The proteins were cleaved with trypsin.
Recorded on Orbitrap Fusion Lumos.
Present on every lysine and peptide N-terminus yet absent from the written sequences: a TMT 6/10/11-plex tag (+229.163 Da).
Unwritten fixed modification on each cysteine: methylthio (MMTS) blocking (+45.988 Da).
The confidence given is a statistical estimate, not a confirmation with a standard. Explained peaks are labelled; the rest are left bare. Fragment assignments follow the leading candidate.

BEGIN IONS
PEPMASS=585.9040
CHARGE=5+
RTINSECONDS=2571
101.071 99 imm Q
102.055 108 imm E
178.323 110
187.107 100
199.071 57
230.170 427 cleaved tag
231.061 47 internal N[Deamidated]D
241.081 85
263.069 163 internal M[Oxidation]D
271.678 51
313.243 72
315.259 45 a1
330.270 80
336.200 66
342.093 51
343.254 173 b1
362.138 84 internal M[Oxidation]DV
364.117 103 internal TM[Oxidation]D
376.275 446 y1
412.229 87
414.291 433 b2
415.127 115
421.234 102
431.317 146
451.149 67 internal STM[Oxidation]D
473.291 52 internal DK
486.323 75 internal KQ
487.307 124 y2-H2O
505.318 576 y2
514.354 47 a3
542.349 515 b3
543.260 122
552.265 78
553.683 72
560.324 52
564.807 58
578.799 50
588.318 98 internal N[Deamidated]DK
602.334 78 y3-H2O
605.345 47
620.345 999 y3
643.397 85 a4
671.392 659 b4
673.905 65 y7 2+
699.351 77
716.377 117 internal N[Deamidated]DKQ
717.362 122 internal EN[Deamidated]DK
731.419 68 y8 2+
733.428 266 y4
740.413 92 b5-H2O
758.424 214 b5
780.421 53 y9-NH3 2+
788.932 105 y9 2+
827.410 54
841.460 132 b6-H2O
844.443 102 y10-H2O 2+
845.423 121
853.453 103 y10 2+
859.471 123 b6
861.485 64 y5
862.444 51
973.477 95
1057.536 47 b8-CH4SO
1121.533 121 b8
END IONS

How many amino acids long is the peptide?
Number of residues: 19.

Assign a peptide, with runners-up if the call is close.
- LAQESTM[Oxidation]DVEN[Deamidated]DKQQLDEK (0.98)